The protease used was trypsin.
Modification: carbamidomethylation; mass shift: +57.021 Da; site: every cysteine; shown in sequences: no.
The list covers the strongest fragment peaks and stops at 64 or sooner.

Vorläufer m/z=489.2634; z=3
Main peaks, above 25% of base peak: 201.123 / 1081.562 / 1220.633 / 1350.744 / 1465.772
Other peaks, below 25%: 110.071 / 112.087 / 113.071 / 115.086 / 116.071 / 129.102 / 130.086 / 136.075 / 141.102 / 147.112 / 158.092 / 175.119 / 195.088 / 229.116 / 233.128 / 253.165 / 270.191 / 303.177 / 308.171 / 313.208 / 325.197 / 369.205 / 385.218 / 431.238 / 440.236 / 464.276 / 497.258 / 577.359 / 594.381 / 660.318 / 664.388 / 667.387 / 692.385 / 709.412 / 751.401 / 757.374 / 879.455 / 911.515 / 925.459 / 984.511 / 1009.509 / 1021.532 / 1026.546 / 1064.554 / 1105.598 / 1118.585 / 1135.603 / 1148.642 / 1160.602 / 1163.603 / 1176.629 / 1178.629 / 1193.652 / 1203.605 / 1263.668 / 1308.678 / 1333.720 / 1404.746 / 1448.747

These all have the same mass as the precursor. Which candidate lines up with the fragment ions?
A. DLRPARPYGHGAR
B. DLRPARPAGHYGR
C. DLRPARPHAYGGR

Answer: A (DLRPARPYGHGAR).

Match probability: 0.99
Interpreted peaks: 110.071: imm. H; 112.087: imm. R-NH3; 136.075: imm. Y; 158.092: y1-NH3; 175.119: y1; 195.088: internal-GH; 201.123: a2; 229.116: b2; 233.128: b4-NH3++; 270.191: internal-LR; 303.177: y3; 325.197: internal-RPA; 385.218: b3; 440.236: y4; 497.258: y5; 660.318: y6; 692.385: b6-NH3; 709.412: b6; 757.374: y7; 984.511: y9; 1009.509: b9-NH3; 1026.546: b9; 1081.562: y10; 1135.603: a10; 1163.603: b10; 1203.605: b11-NH3; 1220.633: b11; 1333.720: y12-NH3; 1350.744: y12; 1465.772: prec